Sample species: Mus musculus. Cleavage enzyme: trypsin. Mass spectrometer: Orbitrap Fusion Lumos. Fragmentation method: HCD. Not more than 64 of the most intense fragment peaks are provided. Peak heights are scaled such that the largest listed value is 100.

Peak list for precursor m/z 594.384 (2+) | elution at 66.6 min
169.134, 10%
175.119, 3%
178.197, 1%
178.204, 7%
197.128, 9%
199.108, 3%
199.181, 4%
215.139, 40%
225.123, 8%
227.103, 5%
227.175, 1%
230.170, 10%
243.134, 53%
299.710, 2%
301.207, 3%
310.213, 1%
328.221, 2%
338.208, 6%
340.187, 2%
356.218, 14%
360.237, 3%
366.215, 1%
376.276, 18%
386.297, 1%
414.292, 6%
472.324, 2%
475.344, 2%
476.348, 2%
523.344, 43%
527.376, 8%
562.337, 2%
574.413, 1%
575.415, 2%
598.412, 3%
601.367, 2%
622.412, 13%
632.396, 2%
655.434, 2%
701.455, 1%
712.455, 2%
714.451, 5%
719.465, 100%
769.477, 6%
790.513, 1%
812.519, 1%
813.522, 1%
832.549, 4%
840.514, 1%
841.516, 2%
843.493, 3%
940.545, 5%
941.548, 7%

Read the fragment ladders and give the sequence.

The uncharged mass of the precursor at m/z 594.384 (2+) is 1186.753 Da.

y series read C-terminus first; origin at water plus a proton (19.018):
y1 376.276: +357.258 = K(+229.16)
y2 523.344: +147.068 = F
y3 622.412: +99.068 = V
y4 719.465: +97.053 = P
y5 832.549: +113.084 = L/I
Delta (MH+ - last y): 355.21 = unidentified residues

Beginning at a proton (1.007), read the b ions from the N-terminus:
b2 243.134: +242.127 = tentatively E + L/I, order unknown
b3 356.218: +113.084 = L/I

Together the steps give {242.127}LLPVFK[TMT6plex], with each open stretch written as its mass. Read L as L or I.

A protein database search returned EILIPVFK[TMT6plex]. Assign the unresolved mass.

242.127: EI, 242.127 by calculation
Peptide mass: 1186.753 Da (calculated).

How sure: high, 99%
What each peak is:
- y1, 376.276
- y2, 523.344
- y3, 622.412
- y4, 719.465
- y4(2+), 360.237
- y5, 832.549
- b2, 243.134
- b3, 356.218
- y4-H2O, 701.455
- b2-H2O, 225.123
- b3-H2O, 338.208
- a2, 215.139
- a3, 328.221
- PV-CO internal, 169.134
- PV internal, 197.128
- IL-CO internal, 199.181
- IL internal, 227.175
- IPV internal, 310.213
- intact tag, 230.170